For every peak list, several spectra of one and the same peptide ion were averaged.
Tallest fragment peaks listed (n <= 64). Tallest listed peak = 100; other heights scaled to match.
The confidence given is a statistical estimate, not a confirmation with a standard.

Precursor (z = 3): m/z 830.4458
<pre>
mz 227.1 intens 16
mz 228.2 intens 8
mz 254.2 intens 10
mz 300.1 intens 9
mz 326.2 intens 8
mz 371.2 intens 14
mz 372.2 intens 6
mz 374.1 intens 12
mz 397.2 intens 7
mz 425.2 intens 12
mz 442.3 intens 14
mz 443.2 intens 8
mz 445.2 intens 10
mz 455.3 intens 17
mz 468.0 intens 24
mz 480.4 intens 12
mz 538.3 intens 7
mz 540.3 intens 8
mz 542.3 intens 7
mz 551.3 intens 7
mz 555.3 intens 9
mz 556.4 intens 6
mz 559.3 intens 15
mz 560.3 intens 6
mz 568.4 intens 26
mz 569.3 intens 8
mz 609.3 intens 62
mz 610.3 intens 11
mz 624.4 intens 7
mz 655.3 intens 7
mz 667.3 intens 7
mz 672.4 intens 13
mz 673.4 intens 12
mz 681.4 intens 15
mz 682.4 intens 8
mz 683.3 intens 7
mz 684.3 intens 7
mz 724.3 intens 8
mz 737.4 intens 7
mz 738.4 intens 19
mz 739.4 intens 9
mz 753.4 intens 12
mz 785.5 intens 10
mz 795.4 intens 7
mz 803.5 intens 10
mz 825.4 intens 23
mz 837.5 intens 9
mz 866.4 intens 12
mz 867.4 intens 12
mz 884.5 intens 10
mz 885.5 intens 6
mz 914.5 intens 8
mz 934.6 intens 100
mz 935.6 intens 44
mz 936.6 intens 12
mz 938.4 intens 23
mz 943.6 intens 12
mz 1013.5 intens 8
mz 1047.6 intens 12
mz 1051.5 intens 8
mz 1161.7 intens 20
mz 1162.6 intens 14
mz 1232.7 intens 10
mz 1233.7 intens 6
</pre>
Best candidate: NANAALESLPEFANLPVEEL[Label:13C(6)]ITK
How sure: 99%
Close rivals: none in contention
Modifications: a heavy SILAC label on L20
Calculated mass: 2488.3156 Da
Backbone bonds with an ion: 14 of 22
Protein match: Superoxide dismutase [Mn] (sodA, P00448)
Organism: Escherichia coli
Order taken from the database: N1-N3, S8-L9, P10-F12, L20-K23
Fragment annotation: 300.1 -> b3, 371.2 -> b4, 425.2 -> b5-NH3, 442.3 -> b5, 468.0 -> y8²⁺, 480.4 -> y4, 538.3 -> b6-NH3, 555.3 -> b6, 609.3 -> y5, 610.3 -> y5 isotope, 667.3 -> b7-NH3, 681.4 -> y12-H2O²⁺, 684.3 -> b7, 738.4 -> y6, 739.4 -> y6 isotope, 753.4 -> b8-H2O, 803.5 -> y14²⁺, 837.5 -> y7, 866.4 -> b9-H2O, 867.4 -> b9-NH3 or b17-H2O²⁺, 884.5 -> b9, 885.5 -> b9 isotope, 934.6 -> y8, 935.6 -> y8 isotope, 1047.6 -> y9, 1161.7 -> y10, 1162.6 -> y10 isotope, 1232.7 -> y11, 1233.7 -> y11 isotope

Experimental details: Sample: Escherichia coli. Spectra were acquired by HCD fragmentation. Fragment masses are of low resolution, good to about 0.5 m/z.